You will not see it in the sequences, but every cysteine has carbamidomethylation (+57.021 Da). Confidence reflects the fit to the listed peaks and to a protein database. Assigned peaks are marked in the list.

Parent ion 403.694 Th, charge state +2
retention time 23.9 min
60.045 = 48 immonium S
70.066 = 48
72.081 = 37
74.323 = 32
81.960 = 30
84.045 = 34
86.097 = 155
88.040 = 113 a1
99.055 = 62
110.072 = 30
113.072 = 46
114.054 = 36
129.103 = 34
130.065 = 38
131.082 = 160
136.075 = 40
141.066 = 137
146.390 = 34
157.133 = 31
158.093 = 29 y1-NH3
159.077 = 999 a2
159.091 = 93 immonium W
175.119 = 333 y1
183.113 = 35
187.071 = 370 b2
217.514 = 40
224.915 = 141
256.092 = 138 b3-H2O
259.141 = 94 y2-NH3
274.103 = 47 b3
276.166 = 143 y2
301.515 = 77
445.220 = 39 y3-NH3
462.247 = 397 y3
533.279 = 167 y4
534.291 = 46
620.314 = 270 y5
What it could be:
1. DASAWTR | very strong, 99%
Mods: none; Bond coverage: 5 of 6

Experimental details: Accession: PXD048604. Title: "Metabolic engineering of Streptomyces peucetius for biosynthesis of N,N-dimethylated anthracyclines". Organism of origin: Streptomyces peucetius subsp. caesius. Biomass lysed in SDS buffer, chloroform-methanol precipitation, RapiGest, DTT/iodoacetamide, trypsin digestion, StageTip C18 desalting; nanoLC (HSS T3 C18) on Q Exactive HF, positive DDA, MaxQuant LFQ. Enzymatic digestion was performed using trypsin. MS2 spectra: HCD, acquired on Q Exactive HF.